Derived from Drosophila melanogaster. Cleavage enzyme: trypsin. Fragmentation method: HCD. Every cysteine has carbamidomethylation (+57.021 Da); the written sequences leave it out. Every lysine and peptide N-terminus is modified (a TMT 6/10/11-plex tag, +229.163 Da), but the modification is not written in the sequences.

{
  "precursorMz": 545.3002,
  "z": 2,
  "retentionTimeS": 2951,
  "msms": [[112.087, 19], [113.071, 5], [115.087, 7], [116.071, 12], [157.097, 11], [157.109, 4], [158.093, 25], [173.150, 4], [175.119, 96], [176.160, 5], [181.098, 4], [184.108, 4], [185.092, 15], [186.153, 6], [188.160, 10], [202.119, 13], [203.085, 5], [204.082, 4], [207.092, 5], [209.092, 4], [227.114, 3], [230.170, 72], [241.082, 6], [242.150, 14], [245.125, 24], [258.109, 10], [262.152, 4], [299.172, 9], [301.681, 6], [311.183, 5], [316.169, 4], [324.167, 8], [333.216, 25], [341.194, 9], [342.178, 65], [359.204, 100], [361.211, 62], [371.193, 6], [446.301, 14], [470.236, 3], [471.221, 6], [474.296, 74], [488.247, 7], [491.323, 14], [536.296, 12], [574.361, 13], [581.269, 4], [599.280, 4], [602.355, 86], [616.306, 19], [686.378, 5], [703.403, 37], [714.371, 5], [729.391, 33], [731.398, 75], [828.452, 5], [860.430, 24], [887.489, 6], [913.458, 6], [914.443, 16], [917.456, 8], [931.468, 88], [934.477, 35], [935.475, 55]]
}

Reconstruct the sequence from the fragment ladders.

Precursor (2+) at m/z 545.3002: neutral mass 1088.586 Da.

y fragments, read from the C-terminus, starting with one water and one proton (19.018):
y1 175.119: +156.101 = R
y2 262.152: +87.033 = S
y3 359.204: +97.052 = P
y4 488.247: +129.043 = E
y5 616.306: +128.059 = Q
y6 729.391: +113.085 = L/I
From the last y ion to the whole peptide (MH+): 360.20 = M with the terminal +229.16

Reading from the N-terminal end, the b series starts at a proton (1.007):
b1 361.211: +360.204 = M with the terminal +229.16
b2 474.296: +113.085 = L/I
b3 602.355: +128.059 = Q
b4 731.398: +129.043 = E
b5 828.452: +97.054 = P
Step from the last b ion to MH+ less water: 243.13 = a gap consistent with R + S

The match is MIQEPSR (calculated mass 1088.585 Da). The mass differences alone cannot distinguish L from I.

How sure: 99%
Annotated peaks: R-NH3 immonium (112.087); int. PS-CO (157.097); y1-H2O (157.109); y1-NH3 (158.093); y1 (175.119); int. PS (185.092); intact tag (230.170); int. IQ (242.150); y2-NH3 (245.125); int. QE (258.109); y2 (262.152); a1 (333.216); y3-H2O (341.194); y3-NH3 (342.178); y3 (359.204); b1 (361.211); int. IQE (371.193); a2 (446.301); y4-H2O (470.236); y4-NH3 (471.221); b2 (474.296); y4 (488.247); precursor-H2O++ (536.296); a3 (574.361); y5-NH3 (599.280); b3 (602.355); y5 (616.306); a4 (703.403); b4-NH3 (714.371); y6 (729.391); b4 (731.398); b5 (828.452)